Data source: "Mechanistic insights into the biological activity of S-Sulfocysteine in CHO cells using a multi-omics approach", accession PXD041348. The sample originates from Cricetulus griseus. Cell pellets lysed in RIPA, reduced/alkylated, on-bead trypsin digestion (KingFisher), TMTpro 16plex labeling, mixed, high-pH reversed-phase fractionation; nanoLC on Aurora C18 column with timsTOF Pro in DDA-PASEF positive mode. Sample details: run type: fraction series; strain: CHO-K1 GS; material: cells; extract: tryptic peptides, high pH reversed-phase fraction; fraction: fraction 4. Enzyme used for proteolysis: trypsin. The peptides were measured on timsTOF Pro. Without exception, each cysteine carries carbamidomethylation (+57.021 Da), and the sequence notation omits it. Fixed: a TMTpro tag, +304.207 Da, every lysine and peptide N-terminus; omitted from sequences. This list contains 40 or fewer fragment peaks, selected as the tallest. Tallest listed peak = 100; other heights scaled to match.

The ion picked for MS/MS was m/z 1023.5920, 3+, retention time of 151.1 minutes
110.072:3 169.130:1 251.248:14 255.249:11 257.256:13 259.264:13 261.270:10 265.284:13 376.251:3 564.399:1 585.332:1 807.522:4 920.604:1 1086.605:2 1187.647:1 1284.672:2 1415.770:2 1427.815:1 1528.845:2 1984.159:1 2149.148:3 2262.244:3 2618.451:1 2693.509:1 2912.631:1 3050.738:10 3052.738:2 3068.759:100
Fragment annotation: 564.399 (y2 +IK); 807.522 (y5 +GSV); 920.604 (y6 +I); 1427.815 (y10); 2693.509 (y22); 376.251 (b1 +A); 1086.605 (b8); 1187.647 (b9 +T); 1415.770 (b11 +DL); 1528.845 (b12 +L); 2149.148 (b17); 2262.244 (b18 +I); 2618.451 (b22); 1284.672 (b10-H2O); 3068.759 (precursor); 110.072 (imm. H)
Best match: APVNTGELTDLLIQQNHIGSVIK (high)
Mods: only the fixed ones | Formula: C124[13C]14H232N32[15N]4O41 | Intensity explained: 59% | Bond coverage: 10 of 22 | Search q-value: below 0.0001 | Protein: BRCA2 and CDKN1A-interacting protein (Bccip, G3IGN7) | Protein positions: 84-106 | Protein's organism: Cricetulus griseus | Precursor neutral mass: 3067.754 Da | Stretches of unproven order: P2-L8, D10-L11, Q14-H17, G19-V21